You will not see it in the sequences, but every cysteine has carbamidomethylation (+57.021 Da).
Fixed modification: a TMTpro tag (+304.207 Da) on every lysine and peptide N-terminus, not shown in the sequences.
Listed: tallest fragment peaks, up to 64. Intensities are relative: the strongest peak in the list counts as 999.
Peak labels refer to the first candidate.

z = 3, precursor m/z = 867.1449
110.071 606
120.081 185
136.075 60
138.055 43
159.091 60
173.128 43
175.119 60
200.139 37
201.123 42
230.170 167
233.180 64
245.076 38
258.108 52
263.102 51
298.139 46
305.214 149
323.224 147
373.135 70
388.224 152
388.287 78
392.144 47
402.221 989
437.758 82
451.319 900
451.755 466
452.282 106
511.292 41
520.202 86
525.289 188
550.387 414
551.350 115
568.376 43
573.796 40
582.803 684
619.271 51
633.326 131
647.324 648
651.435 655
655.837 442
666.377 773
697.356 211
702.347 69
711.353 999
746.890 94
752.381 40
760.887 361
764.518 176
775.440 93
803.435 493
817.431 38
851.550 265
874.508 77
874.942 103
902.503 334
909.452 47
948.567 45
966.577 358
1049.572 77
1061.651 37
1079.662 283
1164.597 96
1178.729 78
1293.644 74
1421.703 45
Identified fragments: [(110.071, "Imm-H"), (120.081, "Imm-F"), (173.128, "internal SL-CO"), (201.123, "internal SL"), (245.076, "internal DE"), (258.108, "internal EQ"), (263.102, "internal FD"), (305.214, "tag ion"), (373.135, "internal DEQ"), (392.144, "internal FDE"), (402.221, "b4^2"), (451.319, "y1"), (451.755, "b5^2"), (452.282, "b1"), (520.202, "internal FDEQ"), (525.289, "b6^2"), (550.387, "y2"), (551.350, "b2"), (573.796, "b7-H2O^2"), (582.803, "b7^2"), (647.324, "b8^2"), (651.435, "y3"), (666.377, "b3"), (702.347, "b9-H2O^2"), (711.353, "b9^2"), (752.381, "b10-NH3^2"), (760.887, "b10^2"), (764.518, "y4"), (775.440, "a4"), (803.435, "b4"), (817.431, "b11^2"), (851.550, "y5"), (874.508, "a5"), (874.942, "b12^2"), (902.503, "b5"), (909.452, "b13-H2O^2"), (948.567, "y6-H2O"), (966.577, "y6"), (1049.572, "b6"), (1061.651, "y7-H2O"), (1079.662, "y7"), (1164.597, "b7"), (1178.729, "y8"), (1293.644, "b8"), (1421.703, "b9")]
Assignment: FVDHVFDEQVIDSLTVK (near certain)
Precursor error: -2.4 ppm
Share of listed intensity explained: 85%
Bond coverage: 16 of 16
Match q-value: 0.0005
Protein match: Dolichyl-diphosphooligosaccharide--protein glycosyltransferase subunit 1 (RPN1, P04843)
Location: 355-371
Protein's organism: Homo sapiens
Observed mass: 2598.413 Da
Stretches of unproven order: none

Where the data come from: The sample was prepared from Homo sapiens. Proteolysis was carried out with trypsin. Spectra were recorded on Orbitrap Exploris 480 using HCD fragmentation.